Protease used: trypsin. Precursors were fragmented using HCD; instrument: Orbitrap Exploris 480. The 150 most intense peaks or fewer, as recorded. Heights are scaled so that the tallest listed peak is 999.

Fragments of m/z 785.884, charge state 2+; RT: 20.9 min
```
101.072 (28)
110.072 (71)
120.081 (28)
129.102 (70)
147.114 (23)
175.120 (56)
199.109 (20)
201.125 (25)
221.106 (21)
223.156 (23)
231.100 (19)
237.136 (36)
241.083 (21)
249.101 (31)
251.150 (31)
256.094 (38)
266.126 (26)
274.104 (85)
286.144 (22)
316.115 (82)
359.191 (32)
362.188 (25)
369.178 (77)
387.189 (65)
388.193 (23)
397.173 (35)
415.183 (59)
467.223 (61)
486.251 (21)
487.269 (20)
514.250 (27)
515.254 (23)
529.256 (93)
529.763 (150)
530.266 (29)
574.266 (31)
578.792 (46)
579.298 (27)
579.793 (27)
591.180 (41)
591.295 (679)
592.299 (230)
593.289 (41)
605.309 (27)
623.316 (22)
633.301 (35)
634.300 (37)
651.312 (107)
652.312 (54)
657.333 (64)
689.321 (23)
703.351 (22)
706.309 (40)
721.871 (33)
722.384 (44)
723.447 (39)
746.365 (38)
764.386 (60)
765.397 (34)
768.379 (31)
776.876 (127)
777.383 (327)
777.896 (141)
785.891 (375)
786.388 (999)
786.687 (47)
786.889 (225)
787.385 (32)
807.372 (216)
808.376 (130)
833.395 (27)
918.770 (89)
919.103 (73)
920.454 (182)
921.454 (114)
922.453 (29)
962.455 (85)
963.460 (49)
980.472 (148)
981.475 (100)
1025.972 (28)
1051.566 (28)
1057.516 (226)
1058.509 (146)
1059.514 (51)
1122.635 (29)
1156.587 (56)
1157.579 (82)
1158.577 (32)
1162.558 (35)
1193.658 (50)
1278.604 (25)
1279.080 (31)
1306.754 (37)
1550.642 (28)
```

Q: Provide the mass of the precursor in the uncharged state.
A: In daltons, 1569.753, from (m/z − 1.00728) × 2.

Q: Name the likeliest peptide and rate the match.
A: EEGVVHITDPSMTR
ID confidence: 99%

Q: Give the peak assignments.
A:
110.072	immonium H
175.120	y1
223.156	HI-CO internal
231.100	a2
237.136	VH internal
241.083	b2-H2O
251.150	HI internal
286.144	EGV internal
316.115	b3
387.189	a4
388.193	a4 13C
397.173	b4-H2O
415.183	b4
514.250	b5
529.256	y9(2+)
574.266	y5-NH3
578.792	y10(2+)
579.298	y10(2+) 13C
591.295	y5
592.299	y5 13C
623.316	a6
633.301	b6-H2O
651.312	b6
652.312	b6 13C
764.386	b7
776.876	parent-H2O(2+)
807.372	y7
808.376	y7 13C
920.454	y8
921.454	y8 13C
922.453	y8 13C2
962.455	b9-H2O
963.460	b9-H2O 13C
980.472	b9
981.475	b9 13C
1057.516	y9
1156.587	y10

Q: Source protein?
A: UDP-N-acetylglucosamine 4,6-dehydratase (Inverting) (pseB, A0A4P6HQN5, Solidesulfovibrio carbinolicus), residues 187 to 200.

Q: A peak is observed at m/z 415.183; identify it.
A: The signal at m/z 415.183 corresponds to b4, namely the first 4 residues (EEGV), charge 1+.